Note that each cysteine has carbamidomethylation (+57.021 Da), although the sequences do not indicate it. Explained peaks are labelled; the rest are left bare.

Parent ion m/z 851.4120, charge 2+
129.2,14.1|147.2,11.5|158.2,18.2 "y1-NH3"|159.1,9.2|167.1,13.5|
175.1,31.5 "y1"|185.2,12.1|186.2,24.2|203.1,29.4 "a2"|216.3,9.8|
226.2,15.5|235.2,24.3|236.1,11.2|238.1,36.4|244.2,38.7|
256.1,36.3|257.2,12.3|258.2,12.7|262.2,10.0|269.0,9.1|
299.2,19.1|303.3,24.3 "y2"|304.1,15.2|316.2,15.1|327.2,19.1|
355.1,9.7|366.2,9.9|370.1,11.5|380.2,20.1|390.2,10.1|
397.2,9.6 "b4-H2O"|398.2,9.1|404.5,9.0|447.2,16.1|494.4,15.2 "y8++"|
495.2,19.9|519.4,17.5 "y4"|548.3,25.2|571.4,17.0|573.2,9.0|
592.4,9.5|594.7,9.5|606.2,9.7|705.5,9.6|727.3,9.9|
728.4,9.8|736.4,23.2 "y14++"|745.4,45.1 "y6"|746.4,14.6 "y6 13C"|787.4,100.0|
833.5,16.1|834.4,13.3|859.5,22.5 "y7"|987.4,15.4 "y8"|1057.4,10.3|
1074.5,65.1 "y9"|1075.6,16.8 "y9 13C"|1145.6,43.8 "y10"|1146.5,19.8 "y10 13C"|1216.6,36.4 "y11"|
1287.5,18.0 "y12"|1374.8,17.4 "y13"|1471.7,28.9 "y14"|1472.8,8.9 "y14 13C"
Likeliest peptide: MVPSAAASQNPESEKR
Conf.: 0.99
Modified residues: none; Intensity explained: 42%; Bond coverage: 12 of 15; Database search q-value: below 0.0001; Protein match: Serine protease FAM111A (FAM111A, Q96PZ2); Organism: Homo sapiens; Observed mass: 1700.809 Da

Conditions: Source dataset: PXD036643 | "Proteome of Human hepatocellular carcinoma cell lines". In terms of species, the sample is from Homo sapiens. Proteomic profiling of nine commonly used hepatocellular carcinoma cell lines, with each cell line's digest fractionated by high-pH reversed-phase chromatography into six fractions and analysed by data-dependent LC-MS/MS. The aim is a proteome overview of the cell lines and a spectral library for DIA quantification. The runs here are the six fractions of one replicate of the HCCLM3 cell line. Sample conditions: run type: fraction series; strain: HCCLM3; material: cultured cells; health: hepatocellular carcinoma; medium: DMEM with 10% fetal bovine serum; extract: whole-cell lysate tryptic peptides, high-pH reversed-phase fractionated; fraction: 2. The enzyme used for digestion was trypsin. The measurements used Q Exactive HF as the mass spectrometer and HCD for fragmentation. Low-resolution MS/MS; allow 0.5 m/z on fragment masses.